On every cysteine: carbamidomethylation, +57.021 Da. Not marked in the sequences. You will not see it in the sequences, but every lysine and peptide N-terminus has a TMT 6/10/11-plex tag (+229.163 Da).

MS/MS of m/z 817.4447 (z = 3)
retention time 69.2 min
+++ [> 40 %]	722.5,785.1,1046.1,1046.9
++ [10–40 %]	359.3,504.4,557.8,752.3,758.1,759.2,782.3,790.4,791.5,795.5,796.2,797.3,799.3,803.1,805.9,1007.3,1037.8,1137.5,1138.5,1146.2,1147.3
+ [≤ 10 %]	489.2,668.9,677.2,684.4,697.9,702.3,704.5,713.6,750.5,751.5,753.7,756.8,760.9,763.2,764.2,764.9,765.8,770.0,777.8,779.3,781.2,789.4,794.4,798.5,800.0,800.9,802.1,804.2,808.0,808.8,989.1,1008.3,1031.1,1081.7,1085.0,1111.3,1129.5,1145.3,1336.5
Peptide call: SKFADLSEAANRNNDALR [very strong, 99%]
Modified residues: only the fixed ones
Chemical formula: C98[13C]8H174N30[15N]2O34
Calculated monoisotopic mass: 2449.3079 Da
Error: +1.8 ppm
Intensity explained: 35%
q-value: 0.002
Protein match: Vimentin (VIM, P08670)
Residues: 293-310
Species: Homo sapiens
Order taken from the database: S1-D5, L6-E8, A10-N11, A16-L17
Marked peaks:
m/z 722.5: y13 2+
m/z 1046.9: b15 2+
m/z 797.3: b11 2+
m/z 1138.5: b17 2+
m/z 1007.3: b5
m/z 359.3: y3
m/z 504.4: b5 2+
m/z 1037.8: b15-H2O 2+
m/z 557.8: y10 2+
m/z 1008.3: b5 isotope
m/z 713.6: y13-H2O 2+
m/z 704.5: b9 2+
m/z 702.3: y6
m/z 989.1: b14 2+
m/z 668.9: b8 2+
m/z 684.4: y6-H2O

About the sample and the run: Source species: Homo sapiens. Proteins were proteolysed with trypsin. Instrument used: Orbitrap Fusion. Fragmentation used: CID. The fragment scans are low resolution (about ±0.5 m/z).